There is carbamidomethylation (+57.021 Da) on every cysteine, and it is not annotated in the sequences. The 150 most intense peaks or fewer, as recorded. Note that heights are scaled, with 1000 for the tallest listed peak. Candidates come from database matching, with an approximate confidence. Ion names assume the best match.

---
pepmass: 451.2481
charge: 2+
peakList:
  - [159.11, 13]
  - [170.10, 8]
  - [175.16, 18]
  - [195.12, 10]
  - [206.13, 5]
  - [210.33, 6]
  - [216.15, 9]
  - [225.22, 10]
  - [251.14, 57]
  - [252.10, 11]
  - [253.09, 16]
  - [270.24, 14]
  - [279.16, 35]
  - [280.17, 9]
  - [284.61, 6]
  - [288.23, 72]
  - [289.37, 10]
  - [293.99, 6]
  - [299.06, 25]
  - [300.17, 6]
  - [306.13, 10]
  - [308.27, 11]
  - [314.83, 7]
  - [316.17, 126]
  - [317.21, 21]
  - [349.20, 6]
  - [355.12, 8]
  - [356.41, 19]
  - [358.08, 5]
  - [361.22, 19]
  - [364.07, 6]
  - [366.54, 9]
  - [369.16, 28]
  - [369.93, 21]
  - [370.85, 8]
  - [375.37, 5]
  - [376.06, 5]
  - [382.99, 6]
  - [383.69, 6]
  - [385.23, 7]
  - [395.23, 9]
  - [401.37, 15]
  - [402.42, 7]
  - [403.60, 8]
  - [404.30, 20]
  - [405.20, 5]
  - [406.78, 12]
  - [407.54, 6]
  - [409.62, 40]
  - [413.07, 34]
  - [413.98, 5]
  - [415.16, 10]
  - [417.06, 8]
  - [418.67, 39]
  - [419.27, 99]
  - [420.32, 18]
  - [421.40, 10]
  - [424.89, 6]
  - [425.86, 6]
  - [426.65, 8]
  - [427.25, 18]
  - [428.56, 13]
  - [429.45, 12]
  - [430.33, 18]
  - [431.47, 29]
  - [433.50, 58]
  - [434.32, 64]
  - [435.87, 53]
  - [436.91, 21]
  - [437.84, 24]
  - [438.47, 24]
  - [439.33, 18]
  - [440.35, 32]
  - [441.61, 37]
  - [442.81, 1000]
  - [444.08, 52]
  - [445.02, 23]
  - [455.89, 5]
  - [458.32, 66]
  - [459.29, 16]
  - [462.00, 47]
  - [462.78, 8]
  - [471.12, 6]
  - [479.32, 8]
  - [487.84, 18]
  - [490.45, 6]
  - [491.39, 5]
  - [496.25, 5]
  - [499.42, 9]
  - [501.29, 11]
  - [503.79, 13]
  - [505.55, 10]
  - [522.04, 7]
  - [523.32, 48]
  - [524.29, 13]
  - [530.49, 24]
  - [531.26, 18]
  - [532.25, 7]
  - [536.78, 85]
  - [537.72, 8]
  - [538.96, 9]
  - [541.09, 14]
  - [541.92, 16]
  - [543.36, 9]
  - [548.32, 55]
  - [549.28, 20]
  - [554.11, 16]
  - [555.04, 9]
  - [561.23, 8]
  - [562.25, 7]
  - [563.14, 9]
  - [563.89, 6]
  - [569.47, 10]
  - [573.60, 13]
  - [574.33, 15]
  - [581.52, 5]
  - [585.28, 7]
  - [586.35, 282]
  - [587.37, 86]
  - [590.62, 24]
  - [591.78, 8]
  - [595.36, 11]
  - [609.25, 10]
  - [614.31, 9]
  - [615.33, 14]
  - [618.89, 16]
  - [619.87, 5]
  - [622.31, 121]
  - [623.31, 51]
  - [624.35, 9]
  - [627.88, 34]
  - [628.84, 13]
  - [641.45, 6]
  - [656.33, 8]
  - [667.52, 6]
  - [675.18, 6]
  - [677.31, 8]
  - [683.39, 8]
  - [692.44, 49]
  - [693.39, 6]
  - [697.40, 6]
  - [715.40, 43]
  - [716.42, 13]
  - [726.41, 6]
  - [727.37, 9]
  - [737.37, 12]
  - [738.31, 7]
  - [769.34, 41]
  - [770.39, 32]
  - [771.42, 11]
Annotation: 316.17 [b2+] | 440.35 [y4-H2O+] | 458.32 [y4+] | 459.29 [y4+ iso1] | 586.35 [y5+] | 587.37 [y5+ iso1] | 715.40 [y6+] | 716.42 [y6+ iso1]
Ranking:
1. WEQGLLR 99%
Chemical formula: C41H64N12O11
Precursor error: -0.1 ppm
Matched intensity: 16%
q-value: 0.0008
Source protein: SMP-30/Gluconolactonase/LRE-like region domain-containing protein (KP509_20G049800, A0A8T2SF65)
Location: 10-16
Order taken from the database: G4-R7

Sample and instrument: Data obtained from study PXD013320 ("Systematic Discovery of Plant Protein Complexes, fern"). Sample: Ceratopteris richardii. Conditions of this sample: run type: fraction series; material: frond extract; extract: native extract, size exclusion chromatography. The protein sample was treated with trypsin for digestion. Acquired on Orbitrap Fusion. Fragment tolerance: 0.5 m/z.